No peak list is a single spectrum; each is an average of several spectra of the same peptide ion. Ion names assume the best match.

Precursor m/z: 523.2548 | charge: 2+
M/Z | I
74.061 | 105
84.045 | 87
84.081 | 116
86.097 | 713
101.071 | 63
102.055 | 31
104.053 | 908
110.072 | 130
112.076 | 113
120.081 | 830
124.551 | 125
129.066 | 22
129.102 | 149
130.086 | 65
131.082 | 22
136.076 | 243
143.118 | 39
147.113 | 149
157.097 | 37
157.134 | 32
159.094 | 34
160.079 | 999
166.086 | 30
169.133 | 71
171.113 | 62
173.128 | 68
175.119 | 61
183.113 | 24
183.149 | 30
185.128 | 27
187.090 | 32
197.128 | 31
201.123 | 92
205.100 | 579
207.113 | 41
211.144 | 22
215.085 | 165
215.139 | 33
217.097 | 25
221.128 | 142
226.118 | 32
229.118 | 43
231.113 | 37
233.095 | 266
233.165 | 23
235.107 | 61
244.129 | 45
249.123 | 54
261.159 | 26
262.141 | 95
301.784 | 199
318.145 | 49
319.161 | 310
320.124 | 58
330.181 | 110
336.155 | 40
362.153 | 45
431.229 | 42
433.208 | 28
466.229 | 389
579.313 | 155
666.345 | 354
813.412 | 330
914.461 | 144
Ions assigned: y1 +K at 147.11, y2 +D at 262.14, y3 +G at 319.16, y4 +F at 466.23, y5 +L at 579.31, y6 +S at 666.35, y7 +F at 813.41, y8 +T at 914.46, b2 +MT at 233.10, y1-H2O at 129.10, y1-NH3 at 130.09, y2-H2O at 244.13, b2-H2O at 215.09, b3-H2O at 362.15, a2 at 205.10, int. SL-CO at 173.13, int. SL-H2O at 183.11, int. SL at 201.12, int. FS-CO at 207.11, int. FS-H2O at 217.10, int. TF-CO at 221.13, int. TF-H2O at 231.11, int. LF-CO at 233.17, int. FS at 235.11, int. TF at 249.12, int. LF at 261.16, int. TFS-H2O at 318.15, int. FGD at 320.12, int. TFS at 336.16, int. LFGD at 433.21, imm(T) at 74.06, imm(K-NH3) at 84.08, imm(L/I) at 86.10, imm(M) at 104.05, imm(F) at 120.08
Call: MTFSLFGDK 99%
Mods: none | Calculated mass: 1044.4950 Da | Protein match: Valine--pyruvate aminotransferase (avtA, P09053) | Protein positions: 1-9 | Stretches of unproven order: none

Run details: Sample species: Escherichia coli. Fragmentation mode: HCD.